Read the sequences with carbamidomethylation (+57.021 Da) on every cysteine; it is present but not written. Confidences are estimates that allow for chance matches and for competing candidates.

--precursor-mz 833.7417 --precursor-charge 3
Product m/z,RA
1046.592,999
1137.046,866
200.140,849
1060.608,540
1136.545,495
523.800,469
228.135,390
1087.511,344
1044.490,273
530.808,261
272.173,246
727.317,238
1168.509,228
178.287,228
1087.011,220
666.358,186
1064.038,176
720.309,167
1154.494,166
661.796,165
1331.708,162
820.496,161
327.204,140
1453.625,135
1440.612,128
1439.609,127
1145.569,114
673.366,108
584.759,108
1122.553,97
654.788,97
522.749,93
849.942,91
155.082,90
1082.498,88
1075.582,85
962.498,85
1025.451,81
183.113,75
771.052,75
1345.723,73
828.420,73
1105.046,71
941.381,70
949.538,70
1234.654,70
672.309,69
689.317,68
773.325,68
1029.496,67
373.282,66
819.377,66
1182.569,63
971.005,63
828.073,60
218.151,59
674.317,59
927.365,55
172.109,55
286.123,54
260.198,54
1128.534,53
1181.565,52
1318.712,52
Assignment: NIVDGNHQM[Oxidation]E[Methyl]PGMPESFNVLLK
How sure: very likely
Modified residues: oxidation on M9 and methylation on E10
Molecular formula: C108H171N29O35S2
Theoretical neutral mass: 2498.1934 Da
Precursor error: +4.0 ppm
Explained intensity: 61%
Cleavages seen: 12 of 21
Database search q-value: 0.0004
Source protein: DNA-directed RNA polymerase subunit beta (rpoB, P0A8V4)
Location: 1307-1328
Species: Escherichia coli
Measured neutral mass: 2498.203 Da
Residues whose order the peaks leave open: N1-I2, G5-M9, S16-V19, L21-K22
Assignments: 155.082 int PG, 200.140 a2, 228.135 b2, 260.198 y2, 286.123 int PGM, 327.204 b3, 373.282 y3, 523.800 y9^2+, 584.759 b10^2+, 661.796 b12^2+, 666.358 y12^2+, 674.317 int PESFNV, 727.317 b13^2+, 820.496 y7, 828.073 p-17^3+, 949.538 y8, 1025.451 b9, 1029.496 y18^2+, 1046.592 y9, 1087.011 y19^2+, 1087.511 y19^2+ M+1, 1136.545 y20^2+, 1137.046 y20^2+ M+1, 1168.509 b10, 1234.654 y11, 1331.708 y12, 1453.625 b13

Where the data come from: Taxon: Escherichia coli. Proteolysis: trypsin. Spectra were acquired by HCD fragmentation; the instrument was Orbitrap Fusion Lumos.